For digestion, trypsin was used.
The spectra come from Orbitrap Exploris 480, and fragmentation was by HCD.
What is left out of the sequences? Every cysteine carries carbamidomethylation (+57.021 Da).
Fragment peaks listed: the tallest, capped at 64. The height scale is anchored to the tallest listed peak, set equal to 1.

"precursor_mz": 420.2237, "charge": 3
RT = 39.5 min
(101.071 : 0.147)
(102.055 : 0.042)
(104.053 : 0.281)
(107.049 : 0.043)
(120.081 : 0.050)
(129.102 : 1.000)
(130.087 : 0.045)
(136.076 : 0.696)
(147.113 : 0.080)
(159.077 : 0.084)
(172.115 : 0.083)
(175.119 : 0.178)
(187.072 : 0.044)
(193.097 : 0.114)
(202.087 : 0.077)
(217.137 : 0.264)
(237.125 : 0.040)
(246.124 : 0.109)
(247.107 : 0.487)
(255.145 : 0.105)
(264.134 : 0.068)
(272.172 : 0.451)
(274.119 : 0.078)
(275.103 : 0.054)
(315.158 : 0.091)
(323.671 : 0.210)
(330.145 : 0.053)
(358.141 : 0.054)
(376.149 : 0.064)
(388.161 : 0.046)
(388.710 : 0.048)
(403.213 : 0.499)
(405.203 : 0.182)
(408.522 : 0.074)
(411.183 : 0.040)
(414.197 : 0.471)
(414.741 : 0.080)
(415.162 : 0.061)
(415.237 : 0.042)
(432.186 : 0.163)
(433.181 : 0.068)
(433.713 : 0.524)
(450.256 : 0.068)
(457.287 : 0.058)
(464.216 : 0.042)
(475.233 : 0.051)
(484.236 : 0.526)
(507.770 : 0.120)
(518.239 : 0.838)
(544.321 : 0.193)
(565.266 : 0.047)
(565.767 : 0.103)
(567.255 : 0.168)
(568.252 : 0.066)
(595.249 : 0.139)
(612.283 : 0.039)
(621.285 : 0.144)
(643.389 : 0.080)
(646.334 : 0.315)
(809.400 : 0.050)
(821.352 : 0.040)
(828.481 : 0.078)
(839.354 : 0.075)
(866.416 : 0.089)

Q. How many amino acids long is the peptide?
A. The peptide has 13 residues.

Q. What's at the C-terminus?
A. R, that is, arginine.

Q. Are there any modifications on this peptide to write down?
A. No, there is none to report.

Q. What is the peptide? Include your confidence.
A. MLDAGGAVSGKPR
How sure: 99%

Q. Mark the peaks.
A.
104.05	immonium M
175.12	y1
217.14	a2
255.15	y2-NH3
272.17	y2
414.74	y9++
450.26	y10++
457.29	y4
507.77	y11++
544.32	y5
643.39	y6
Apparently also in the isolation window: QYTGYKDMPR (3+), giving y3 403.21, y4 518.24, y5 646.33, y6 809.40, y7 866.42